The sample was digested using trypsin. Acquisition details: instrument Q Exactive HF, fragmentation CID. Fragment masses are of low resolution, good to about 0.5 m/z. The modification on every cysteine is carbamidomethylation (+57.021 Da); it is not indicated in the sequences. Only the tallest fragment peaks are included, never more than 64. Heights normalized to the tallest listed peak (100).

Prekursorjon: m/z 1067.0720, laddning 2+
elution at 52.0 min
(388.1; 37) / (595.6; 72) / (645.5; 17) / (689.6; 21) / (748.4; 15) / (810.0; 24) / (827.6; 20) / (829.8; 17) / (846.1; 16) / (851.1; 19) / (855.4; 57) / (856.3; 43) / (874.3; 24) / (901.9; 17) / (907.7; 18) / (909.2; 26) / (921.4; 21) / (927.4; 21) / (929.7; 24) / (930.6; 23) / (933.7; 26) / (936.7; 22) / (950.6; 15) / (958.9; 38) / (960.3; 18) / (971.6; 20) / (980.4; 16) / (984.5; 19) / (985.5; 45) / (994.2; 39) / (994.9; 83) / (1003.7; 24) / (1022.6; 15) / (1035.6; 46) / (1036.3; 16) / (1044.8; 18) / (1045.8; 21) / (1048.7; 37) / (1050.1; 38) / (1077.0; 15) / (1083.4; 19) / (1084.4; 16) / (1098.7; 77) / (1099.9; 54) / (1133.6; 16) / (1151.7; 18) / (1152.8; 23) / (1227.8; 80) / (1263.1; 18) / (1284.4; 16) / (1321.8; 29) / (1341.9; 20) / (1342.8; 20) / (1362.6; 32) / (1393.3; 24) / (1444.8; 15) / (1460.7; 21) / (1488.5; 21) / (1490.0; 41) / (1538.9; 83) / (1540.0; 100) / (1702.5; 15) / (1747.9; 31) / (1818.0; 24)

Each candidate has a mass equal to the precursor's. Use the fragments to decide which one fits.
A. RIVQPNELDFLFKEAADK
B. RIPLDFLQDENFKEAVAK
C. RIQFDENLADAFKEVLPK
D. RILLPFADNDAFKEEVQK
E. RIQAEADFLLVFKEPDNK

Option B. Matching the b and y ions to the spectrum gives 5 for A, 14 for B, 1 for C, 4 for D and 3 for E.

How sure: firm, 99%
What each peak is: {"b5+": 595.6, "y6+": 645.5, "a7+ or y14++": 827.6, "b7+": 855.4, "b15++": 909.2, "b17++": 994.2, "y9+": 1035.6, "b9+": 1098.7, "b9+ iso1": 1099.9, "y10-NH3+": 1133.6, "b10+": 1227.8, "b11+": 1341.9, "b11+ iso1": 1342.8, "y13+": 1538.9}